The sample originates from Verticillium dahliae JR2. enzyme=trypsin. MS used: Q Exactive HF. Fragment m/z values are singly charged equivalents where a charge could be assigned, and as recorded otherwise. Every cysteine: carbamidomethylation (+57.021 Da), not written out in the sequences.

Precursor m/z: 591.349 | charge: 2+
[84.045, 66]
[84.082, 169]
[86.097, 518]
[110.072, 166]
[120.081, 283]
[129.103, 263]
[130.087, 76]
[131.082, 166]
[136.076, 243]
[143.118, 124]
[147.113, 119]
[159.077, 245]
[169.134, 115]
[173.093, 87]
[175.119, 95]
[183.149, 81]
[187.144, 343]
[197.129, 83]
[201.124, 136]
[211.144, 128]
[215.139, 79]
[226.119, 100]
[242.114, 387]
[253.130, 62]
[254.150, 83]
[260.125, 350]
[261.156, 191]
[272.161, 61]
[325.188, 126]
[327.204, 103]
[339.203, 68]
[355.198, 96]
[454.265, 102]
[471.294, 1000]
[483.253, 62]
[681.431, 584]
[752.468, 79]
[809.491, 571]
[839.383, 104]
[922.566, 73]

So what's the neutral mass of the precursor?
1180.683 Da, where the mass equals 2 times (m/z − 1.00728).

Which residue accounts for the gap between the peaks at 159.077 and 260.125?
The residue mass of threonine (T) is 101.048, which matches the gap of 101.048.

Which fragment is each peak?
y1 +K: 147.113
y2 +N: 261.156
y4 +PI: 471.294
y6 +PL: 681.431
y7 +A: 752.468
y8 +G: 809.491
y9 +I: 922.566
b2 +SA: 159.077
b3 +T: 260.125
y1-H2O: 129.103
y1-NH3: 130.087
y4-NH3: 454.265
b3-H2O: 242.114
b4-H2O: 355.198
b6-H2O: 483.253
a2: 131.082
internal-AT: 173.093
internal-PL-CO: 183.149
internal-TI-CO: 187.144
internal-TI-H2O: 197.129
internal-PL: 211.144
internal-TI: 215.139
internal-GAP: 226.119
internal-TIG-H2O: 254.150
internal-TIG: 272.161
internal-PIN: 325.188
internal-IGAP: 339.203
Imm-K-NH3: 84.082
Imm-L/I: 86.097

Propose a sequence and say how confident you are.
#1 SATIGAPLPINK 0.99

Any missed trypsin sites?
Missed sites: 0.